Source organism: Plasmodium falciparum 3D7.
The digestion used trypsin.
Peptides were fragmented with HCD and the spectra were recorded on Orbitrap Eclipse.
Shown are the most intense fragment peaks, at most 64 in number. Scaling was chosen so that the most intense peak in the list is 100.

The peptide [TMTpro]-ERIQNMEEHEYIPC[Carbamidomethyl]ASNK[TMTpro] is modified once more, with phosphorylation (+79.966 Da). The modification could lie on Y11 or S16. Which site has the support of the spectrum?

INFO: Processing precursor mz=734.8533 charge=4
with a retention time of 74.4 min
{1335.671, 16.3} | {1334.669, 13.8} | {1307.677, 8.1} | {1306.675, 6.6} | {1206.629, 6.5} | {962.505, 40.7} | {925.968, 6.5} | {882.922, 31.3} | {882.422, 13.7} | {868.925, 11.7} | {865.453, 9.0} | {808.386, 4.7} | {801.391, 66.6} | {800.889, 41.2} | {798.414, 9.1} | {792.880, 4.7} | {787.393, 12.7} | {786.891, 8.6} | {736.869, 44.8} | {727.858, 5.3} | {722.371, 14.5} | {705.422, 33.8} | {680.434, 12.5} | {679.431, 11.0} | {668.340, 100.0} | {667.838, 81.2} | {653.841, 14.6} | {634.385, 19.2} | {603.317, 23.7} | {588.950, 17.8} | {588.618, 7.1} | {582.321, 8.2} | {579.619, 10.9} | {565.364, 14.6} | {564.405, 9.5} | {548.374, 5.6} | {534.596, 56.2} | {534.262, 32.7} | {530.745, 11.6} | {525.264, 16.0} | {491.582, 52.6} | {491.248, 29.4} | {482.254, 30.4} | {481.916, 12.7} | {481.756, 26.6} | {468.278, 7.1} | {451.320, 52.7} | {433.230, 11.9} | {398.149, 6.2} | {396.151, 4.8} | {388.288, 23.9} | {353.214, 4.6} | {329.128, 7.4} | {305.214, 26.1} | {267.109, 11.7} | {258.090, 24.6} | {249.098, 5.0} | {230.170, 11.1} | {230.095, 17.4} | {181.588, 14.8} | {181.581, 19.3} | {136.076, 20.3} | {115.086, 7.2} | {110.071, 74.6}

Supporting ion data: y6^2 at 530.745, b11^3 at 588.618 and b11^2 at 882.422. Fit: S16, not Y11. The site is S16, that is, [TMTpro]-ERIQNMEEHEYIPC[Carbamidomethyl]AS[Phospho]NK[TMTpro].

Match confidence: 0.99
Assignments:
* 668.340 = b8^2+i
* 667.838 = b8^2
* 110.071 = Imm-H
* 801.391 = b10^2+i
* 534.596 = b10^3+i
* 451.320 = y1
* 491.582 = b9^3+i
* 800.889 = b10^2
* 962.505 = y6-H3PO4
* 705.422 = y4-H3PO4
* 534.262 = b10^3
* 482.254 = y6-H3PO4^2+i
* 491.248 = b9^3
* 481.756 = y6-H3PO4^2
* 305.214 = whole tag
* 258.090 = PC[Carbamidomethyl] internal
* 603.317 = b7^2
* 136.076 = Imm-Y
* 634.385 = y3-H3PO4
* 230.095 = PC[Carbamidomethyl]-CO internal
* 1335.671 = b8+i
* 565.364 = y2
* 1334.669 = b8
* 882.422 = b11^2
* 433.230 = y5-H3PO4^2
* 267.109 = EH internal
* 530.745 = y6^2
* 865.453 = y5-H3PO4
* 1307.677 = a8+i
* 329.128 = PC[Carbamidomethyl]A internal
* 588.618 = b11^3
* 1306.675 = a8
* 727.858 = b9-NH3^2
* 249.098 = EH-H2O internal
* 396.151 = EEH internal
* 353.214 = y4-H3PO4^2